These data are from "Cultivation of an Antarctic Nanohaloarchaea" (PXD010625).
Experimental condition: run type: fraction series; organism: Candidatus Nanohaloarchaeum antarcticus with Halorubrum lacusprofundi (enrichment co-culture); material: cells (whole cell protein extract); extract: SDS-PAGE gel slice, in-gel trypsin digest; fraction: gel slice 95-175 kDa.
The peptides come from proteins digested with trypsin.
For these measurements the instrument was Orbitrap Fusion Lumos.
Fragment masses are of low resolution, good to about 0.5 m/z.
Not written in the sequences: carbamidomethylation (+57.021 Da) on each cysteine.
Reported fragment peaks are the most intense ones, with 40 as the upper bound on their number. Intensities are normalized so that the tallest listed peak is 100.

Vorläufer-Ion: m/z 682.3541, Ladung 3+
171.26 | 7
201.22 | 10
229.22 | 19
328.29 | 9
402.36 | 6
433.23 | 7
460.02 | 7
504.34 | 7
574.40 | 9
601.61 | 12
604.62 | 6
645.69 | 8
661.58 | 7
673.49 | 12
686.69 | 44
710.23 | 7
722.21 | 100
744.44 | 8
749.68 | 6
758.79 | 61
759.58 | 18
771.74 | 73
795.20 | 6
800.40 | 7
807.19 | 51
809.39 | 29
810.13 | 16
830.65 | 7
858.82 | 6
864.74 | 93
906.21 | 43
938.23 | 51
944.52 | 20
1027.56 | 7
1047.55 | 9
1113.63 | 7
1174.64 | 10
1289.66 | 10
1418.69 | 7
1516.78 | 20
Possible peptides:
1. AVM[Oxidation]DAVAGIAPDRELPTFR (very likely)
Molecular formula: C89H145N25O28S; Theoretical neutral mass: 2044.0412 Da; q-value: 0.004; Measured neutral mass: 2044.040 Da
Ions assigned: 722.21 y13 2+ | 864.74 y16 2+ | 771.74 y14 2+ | 938.23 y17 2+ | 807.19 y15 2+ | 686.69 y12 2+ | 601.61 y10 2+ | 744.44 y6-H2O | 504.34 b5 | 1113.63 y9-NH3 | 433.23 b4 | 460.02 y7 2+ | 171.26 b2